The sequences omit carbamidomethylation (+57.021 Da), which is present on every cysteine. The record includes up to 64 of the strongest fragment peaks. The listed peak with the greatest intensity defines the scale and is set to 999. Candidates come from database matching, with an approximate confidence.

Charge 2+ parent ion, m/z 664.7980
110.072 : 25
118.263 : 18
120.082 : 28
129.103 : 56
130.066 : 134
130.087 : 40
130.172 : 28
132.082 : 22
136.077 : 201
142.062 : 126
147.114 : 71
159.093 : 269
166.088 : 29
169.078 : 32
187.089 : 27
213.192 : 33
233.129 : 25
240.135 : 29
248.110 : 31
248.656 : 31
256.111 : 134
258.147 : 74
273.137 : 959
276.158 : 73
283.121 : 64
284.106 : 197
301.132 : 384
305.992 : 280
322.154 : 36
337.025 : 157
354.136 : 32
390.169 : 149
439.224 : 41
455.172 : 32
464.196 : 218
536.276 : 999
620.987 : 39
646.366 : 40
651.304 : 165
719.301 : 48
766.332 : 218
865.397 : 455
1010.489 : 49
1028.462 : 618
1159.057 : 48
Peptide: NWYVDDPYQ(+0.98)K (near certain)
Mods: deamidation on Q9 | Elemental formula: C62H81N13O20 | Mass error: +7.0 ppm | Share of listed intensity explained: 78% | From protein: Large ribosomal subunit protein bL35m (MRPL35, Q9NZE8) | Order not fixed by the main ion series: N1-W2
Explained peaks: 147.114 -> y1, 276.158 -> y2, 439.224 -> y3, 536.276 -> y4, 651.304 -> y5, 766.332 -> y6, 865.397 -> y7, 1028.462 -> y8, 301.132 -> b2, 464.196 -> b3, 129.103 -> y1-H2O, 130.087 -> y1-NH3, 258.147 -> y2-H2O, 283.121 -> b2-H2O, 284.106 -> b2-NH3, 273.137 -> a2, 390.169 -> int PYQ(+0.98), 136.077 -> immonium Y, 159.093 -> immonium W

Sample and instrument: Source species: Homo sapiens. Cleaved with trypsin. MS/MS fragmentation: HCD.